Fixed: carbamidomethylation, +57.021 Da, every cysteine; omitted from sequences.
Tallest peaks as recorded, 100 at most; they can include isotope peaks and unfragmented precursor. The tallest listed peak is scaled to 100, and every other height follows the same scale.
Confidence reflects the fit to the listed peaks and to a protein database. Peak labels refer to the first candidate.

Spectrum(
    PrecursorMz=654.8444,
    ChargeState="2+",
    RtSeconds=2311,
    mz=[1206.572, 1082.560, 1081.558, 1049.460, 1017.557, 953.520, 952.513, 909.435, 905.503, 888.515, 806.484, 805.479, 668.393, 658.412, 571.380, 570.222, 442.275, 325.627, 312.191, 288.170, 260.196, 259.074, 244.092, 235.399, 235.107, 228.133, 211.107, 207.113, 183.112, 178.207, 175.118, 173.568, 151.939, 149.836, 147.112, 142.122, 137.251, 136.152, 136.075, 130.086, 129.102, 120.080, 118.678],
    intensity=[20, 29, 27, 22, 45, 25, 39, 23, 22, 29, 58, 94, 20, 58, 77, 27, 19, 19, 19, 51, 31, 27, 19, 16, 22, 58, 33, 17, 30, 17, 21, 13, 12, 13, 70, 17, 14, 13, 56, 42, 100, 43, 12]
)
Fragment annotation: y1 = 147.112, y2 = 260.196, y5 = 571.380, y6 = 658.412, y7 = 805.479, y8 = 952.513, y9 = 1081.558, b2 = 228.133, y1-18 = 129.102, y1-17 = 130.086, y8-64 = 888.515, y9-64 = 1017.557, b2-17 = 211.107, int(FS-28) = 207.113, int(FS) = 235.107, int(NE) = 244.092, int(PTL) = 312.191, imm(F) = 120.080, y7 isotope = 806.484, y8 isotope = 953.520, y9 isotope = 1082.560
Best candidate: LNEM[Oxidation]FSPTLLK
Estimated confidence: 0.99
Modifications: oxidation on M4; Calculated monoisotopic mass: 1307.6795 Da; Mass error: -4.0 ppm; Intensity explained: 66%; Protein match: Peptidase S8/S53 domain-containing protein (Fjoh_3058, A5FFE9); Residues: 513-523; Species: Flavobacterium johnsoniae; Neutral mass: 1307.674 Da; Order not fixed by the main ion series: L1-N2, P7-L9

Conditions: Species: Flavobacterium johnsoniae UW101. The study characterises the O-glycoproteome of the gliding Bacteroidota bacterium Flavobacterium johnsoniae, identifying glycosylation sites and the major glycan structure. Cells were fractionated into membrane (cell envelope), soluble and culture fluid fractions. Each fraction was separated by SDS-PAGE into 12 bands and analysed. Cells fractionated into membrane, soluble and culture fluid; SDS-PAGE, 12 gel bands excised, in-gel trypsin digestion; label-free LC-MS/MS on Orbitrap Fusion Lumos. The proteins underwent trypsin digestion. The measurements were made on Orbitrap Fusion Lumos.